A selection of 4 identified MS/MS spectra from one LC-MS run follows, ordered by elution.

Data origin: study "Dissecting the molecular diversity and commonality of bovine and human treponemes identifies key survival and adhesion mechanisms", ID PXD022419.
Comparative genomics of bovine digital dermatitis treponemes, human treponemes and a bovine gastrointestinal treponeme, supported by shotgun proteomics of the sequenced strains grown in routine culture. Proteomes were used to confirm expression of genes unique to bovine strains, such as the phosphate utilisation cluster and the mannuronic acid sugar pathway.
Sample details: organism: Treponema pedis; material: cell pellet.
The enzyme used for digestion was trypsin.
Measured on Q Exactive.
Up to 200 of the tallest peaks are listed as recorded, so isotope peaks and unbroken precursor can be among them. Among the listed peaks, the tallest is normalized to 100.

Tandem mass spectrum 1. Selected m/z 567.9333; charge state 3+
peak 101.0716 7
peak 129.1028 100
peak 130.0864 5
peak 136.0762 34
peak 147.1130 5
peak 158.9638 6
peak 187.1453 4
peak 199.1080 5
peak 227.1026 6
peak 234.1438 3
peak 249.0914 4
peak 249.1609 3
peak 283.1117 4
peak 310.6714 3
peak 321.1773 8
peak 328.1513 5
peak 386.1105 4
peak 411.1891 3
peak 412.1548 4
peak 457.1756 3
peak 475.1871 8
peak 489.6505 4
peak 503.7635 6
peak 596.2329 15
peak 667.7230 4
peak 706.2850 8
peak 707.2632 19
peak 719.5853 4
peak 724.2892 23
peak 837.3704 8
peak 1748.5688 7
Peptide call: VKPETM[Oxidation]YIQC[Carbamidomethyl]DSSK
Confidence: 90%
Next best: none found
Matched intensity: 78%
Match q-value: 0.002
Precursor neutral mass: 1700.778 Da
Order taken from the database: V1-Y7, C10-D11
Annotation: 147.11: y1 | 234.14: y2 | 321.18: y3 | 596.23: y5 | 724.29: y6 | 837.37: y7 | 129.10: y1-H2O | 130.09: y1-NH3 | 706.29: y6-H2O | 707.26: y6-NH3 | 328.15: internal-PET | 412.15: internal-TM[Oxidation]Y | 475.19: internal-PETM[Oxidation] | 101.07: imm Q | 136.08: imm Y

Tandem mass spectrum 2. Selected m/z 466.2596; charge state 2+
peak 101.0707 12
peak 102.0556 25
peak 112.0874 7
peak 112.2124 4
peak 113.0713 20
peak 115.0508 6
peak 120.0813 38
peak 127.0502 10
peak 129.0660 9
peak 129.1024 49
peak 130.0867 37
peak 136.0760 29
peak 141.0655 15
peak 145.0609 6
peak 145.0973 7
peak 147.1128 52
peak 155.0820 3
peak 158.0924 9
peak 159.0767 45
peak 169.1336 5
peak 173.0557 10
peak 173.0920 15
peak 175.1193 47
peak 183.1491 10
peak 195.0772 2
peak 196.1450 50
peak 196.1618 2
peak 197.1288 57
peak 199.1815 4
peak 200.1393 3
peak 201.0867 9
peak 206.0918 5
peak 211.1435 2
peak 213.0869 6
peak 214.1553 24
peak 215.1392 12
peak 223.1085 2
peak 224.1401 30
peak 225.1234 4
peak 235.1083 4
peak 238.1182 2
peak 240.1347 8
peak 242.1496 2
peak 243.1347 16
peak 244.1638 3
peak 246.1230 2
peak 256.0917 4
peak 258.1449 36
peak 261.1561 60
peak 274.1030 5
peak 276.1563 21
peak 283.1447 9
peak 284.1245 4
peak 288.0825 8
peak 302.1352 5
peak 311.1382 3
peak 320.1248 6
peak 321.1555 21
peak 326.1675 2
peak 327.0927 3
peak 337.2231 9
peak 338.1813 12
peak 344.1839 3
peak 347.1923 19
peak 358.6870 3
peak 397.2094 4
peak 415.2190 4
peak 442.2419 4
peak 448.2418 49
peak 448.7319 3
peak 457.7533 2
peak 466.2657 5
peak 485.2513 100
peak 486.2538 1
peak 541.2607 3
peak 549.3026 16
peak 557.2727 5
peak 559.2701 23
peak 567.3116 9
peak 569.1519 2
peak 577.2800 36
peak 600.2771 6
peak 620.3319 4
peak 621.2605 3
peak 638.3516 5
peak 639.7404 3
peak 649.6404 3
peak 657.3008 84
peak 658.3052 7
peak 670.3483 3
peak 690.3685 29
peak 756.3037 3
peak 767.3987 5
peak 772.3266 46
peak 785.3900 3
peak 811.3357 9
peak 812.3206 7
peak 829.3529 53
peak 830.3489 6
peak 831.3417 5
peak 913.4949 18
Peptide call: QLLETAEK
Confidence: 99%
Next best: none found
Matched intensity: 33%
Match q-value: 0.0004
Precursor neutral mass: 930.505 Da
Order taken from the database: Q1-L2
Annotation: 147.11: y1 | 276.16: y2 | 347.19: y3 | 448.24: y4 | 577.28: y5 | 690.37: y6 | 242.15: b2 | 785.39: b7 | 129.10: y1-H2O | 130.09: y1-NH3 | 258.14: y2-H2O | 559.27: y5-H2O | 224.14: b2-H2O | 225.12: b2-NH3 | 337.22: b3-H2O | 567.31: b5-H2O | 638.35: b6-H2O | 767.40: b7-H2O | 101.07: a1 | 214.16: a2 | 457.75: parent-NH3^2 | 284.12: internal-ETA-H2O | 302.14: internal-ETA | 344.18: internal-LET | 415.22: internal-LETA | 102.06: imm E
Likely also present: TGDGDFYR [z=2] - 159.08: b2 | 175.12: y1 | 274.10: b3 | 338.18: y2 | 485.25: y3 | 600.28: y4 | 657.30: y5 | 772.33: y6 | 829.35: y7

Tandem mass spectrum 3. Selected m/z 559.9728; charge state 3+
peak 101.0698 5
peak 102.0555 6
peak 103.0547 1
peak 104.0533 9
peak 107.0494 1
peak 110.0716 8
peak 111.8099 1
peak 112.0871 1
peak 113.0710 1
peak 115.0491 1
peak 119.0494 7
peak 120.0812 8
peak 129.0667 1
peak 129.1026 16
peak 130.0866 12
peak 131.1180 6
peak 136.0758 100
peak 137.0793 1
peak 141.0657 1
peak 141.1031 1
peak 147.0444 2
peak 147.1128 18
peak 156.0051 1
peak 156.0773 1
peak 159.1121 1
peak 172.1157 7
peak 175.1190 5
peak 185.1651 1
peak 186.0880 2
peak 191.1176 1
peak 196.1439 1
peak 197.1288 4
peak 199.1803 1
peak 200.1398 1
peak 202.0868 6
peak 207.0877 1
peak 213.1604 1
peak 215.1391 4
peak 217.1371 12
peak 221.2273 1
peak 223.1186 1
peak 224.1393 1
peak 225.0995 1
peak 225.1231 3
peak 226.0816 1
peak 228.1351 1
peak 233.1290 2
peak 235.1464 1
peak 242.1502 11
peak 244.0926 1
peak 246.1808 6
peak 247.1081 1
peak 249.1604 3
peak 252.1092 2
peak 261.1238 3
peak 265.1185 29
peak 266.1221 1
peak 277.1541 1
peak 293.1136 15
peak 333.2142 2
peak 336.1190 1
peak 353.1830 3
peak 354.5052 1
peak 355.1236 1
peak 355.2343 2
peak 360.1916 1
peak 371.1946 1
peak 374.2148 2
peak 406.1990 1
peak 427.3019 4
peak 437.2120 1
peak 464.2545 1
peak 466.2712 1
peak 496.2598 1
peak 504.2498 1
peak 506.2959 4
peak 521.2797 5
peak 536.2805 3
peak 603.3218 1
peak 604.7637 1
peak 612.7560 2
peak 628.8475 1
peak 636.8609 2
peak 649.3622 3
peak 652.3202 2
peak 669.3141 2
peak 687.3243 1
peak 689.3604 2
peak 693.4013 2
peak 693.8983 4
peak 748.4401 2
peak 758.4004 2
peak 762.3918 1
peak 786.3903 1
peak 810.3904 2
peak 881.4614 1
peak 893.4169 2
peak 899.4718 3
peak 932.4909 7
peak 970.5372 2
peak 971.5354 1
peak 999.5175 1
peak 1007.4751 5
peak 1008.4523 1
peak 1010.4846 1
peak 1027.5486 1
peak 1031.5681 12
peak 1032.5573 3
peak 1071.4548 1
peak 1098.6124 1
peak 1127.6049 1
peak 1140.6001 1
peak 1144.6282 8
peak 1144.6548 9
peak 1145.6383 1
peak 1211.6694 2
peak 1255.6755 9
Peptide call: YELQLVSRPAGMSVK
Confidence: 99%
Next best: none found
Matched intensity: 62%
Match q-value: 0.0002
Precursor neutral mass: 1676.897 Da
Order taken from the database: Y1-E2, S7-R8, P9-A10
Annotation: 147.11: y1 | 246.18: y2 | 333.21: y3 | 464.25: y4 | 521.28: y5 | 689.36: y7 | 932.49: y9 | 1031.57: y10 | 1144.65: y11 | 636.86: y12^2 | 693.40: y13^2 | 293.11: b2 | 406.20: b3 | 129.10: y1-H2O | 130.09: y1-NH3 | 504.25: y5-NH3 | 1255.68: y12-NH3 | 1140.60: b10-NH3 | 265.12: a2 | 129.07: internal-AG | 185.17: internal-LV-CO | 213.16: internal-LV | 242.15: internal-LQ | 353.18: internal-ELQ-H2O | 355.23: internal-LQL | 371.19: internal-ELQ | 101.07: imm Q | 102.06: imm E | 104.05: imm M | 112.09: imm R-NH3 | 136.08: imm Y | 137.08: imm Y M+1 | 266.12: a2 M+1

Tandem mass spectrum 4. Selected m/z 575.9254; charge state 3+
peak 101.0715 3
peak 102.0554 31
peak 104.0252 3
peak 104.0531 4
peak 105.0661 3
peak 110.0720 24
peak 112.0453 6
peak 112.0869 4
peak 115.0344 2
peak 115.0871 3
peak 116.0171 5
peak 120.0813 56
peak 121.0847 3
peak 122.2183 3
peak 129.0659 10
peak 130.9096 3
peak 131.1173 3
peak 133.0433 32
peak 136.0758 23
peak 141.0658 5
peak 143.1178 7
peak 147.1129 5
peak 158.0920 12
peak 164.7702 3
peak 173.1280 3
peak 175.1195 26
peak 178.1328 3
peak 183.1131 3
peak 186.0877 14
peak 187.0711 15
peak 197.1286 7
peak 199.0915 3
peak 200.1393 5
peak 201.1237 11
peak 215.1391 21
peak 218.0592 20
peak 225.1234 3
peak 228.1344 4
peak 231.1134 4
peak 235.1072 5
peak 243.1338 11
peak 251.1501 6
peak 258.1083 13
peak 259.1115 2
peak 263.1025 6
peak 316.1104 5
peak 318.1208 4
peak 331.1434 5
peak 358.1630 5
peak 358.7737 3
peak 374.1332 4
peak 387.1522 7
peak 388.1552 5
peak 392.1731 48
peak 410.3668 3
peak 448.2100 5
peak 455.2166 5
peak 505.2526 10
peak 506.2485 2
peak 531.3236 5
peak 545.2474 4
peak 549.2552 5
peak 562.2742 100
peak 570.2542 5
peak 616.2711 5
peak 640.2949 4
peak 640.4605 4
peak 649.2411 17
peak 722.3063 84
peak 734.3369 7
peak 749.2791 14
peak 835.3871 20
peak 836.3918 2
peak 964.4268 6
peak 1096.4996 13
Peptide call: AGEEFDIELC[Carbamidomethyl]GLGC[Carbamidomethyl]R
Confidence: 99%
Next best: none found
Matched intensity: 70%
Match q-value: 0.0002
Precursor neutral mass: 1724.754 Da
Order taken from the database: A1-G2, F5-D6, G13-C14
Annotation: 175.12: y1 | 392.17: y3 | 505.25: y4 | 562.27: y5 | 722.31: y6 | 835.39: y7 | 964.43: y8 | 129.07: b2 | 258.11: b3 | 387.15: b4 | 649.24: b6 | 158.09: y1-NH3 | 318.12: y2-NH3 | 545.25: y5-NH3 | 101.07: a2 | 570.25: parent-NH3^3 | 187.07: internal-GE | 215.14: internal-IE-CO | 218.06: internal-C[Carbamidomethyl]G | 225.12: internal-IE-H2O | 228.13: internal-GLG | 235.11: internal-FD-CO | 243.13: internal-IE | 263.10: internal-FD | 331.14: internal-LC[Carbamidomethyl]G | 358.16: internal-DIE | 102.06: imm E | 112.09: imm R-NH3 | 120.08: imm F | 133.04: imm C(cam) | 121.08: imm F M+1 | 259.11: b3 M+1 | 836.39: y7 M+1